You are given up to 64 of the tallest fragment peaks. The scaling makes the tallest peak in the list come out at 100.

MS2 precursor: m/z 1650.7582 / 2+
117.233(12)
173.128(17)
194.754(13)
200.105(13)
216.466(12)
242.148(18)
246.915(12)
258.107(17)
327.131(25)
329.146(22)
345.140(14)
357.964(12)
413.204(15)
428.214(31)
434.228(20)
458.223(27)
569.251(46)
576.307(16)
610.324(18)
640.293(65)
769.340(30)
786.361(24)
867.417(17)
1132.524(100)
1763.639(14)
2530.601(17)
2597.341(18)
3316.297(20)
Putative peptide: QESLQAEVIPDPMEGEQTWPTEEELSEAK
Chance of being right: 60%
Labelled peaks: 434.228 y4 | 1132.524 y10 | 258.107 b2 | 345.140 b3 | 458.223 b4 | 786.361 b7 | 327.131 b3-H2O | 569.251 b5-NH3 | 640.293 b6-NH3 | 769.340 b7-NH3 | 867.417 b8-H2O | 242.148 int LQ | 329.146 int QAE | 428.214 int QAEV

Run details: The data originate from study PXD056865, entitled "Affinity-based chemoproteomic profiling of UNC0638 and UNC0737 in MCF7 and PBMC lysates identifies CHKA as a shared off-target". Taxonomy: Homo sapiens. The sample: strain: MCF7; material: whole cell lysate; extract: affinity pull-down on immobilised UNC0965 (biotinylated UNC0638). Peptides were generated by digestion with trypsin. Recorded on Q Exactive. Fragment peaks have been charge-reduced to 1+ wherever their charge could be determined.